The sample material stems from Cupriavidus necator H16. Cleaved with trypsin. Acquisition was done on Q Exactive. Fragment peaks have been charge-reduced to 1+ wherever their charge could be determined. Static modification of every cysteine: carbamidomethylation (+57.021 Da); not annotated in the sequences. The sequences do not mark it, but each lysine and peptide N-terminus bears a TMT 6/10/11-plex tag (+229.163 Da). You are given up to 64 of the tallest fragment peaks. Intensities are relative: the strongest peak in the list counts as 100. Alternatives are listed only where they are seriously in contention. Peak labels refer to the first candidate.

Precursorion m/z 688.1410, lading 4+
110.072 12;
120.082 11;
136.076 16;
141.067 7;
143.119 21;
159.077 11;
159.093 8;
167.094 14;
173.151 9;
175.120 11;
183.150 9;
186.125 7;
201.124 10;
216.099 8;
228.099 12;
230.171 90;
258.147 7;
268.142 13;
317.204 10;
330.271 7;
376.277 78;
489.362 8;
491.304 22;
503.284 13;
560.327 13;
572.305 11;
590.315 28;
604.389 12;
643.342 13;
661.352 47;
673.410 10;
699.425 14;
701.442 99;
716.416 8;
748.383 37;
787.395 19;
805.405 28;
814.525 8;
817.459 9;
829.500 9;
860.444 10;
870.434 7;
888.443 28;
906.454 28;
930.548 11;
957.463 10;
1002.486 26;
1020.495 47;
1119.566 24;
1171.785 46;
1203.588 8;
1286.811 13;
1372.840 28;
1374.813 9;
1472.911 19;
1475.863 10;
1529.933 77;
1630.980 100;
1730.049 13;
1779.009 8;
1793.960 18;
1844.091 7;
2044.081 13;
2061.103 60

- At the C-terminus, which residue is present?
  Lysine (K)

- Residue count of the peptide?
  The peptide has 20 residues.

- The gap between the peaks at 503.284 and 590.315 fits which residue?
  The residue mass of serine (S) is 87.032, which matches the gap of 87.031.

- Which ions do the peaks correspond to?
  141.067 [internal SA-H2O], 159.077 [internal SA], 159.093 [immonium W], 201.124 [internal VT], 216.099 [internal TN], 230.171 [intact tag], 258.147 [internal VTG], 317.204 [b1], 376.277 [y1], 491.304 [y2], 503.284 [b2], 560.327 [internal SDK], 572.305 [b3-H2O], 590.315 [b3], 604.389 [y3], 643.342 [b4-H2O], 661.352 [b4], 673.410 [internal SDKL], 701.442 [y4], 748.383 [b5], 787.395 [b6-H2O], 805.405 [b6], 814.525 [y5], 888.443 [b7-H2O], 906.454 [b7], 1002.486 [b8-H2O], 1020.495 [b8], 1119.566 [b9], 1171.785 [y6], 1203.588 [b10-NH3], 1286.811 [y7], 1472.911 [y9], 1529.933 [y10], 1630.980 [y11], 1730.049 [y12], 1844.091 [y13]

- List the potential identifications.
  SWSASGTNVTGVSDKLPLDK 0.99

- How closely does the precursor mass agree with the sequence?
  Since the calculated m/z is 688.1389, the error works out to +3.0 ppm.

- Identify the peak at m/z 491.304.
  Identity of m/z 491.304: y2 - the last 2 residues (DK), charge 1+.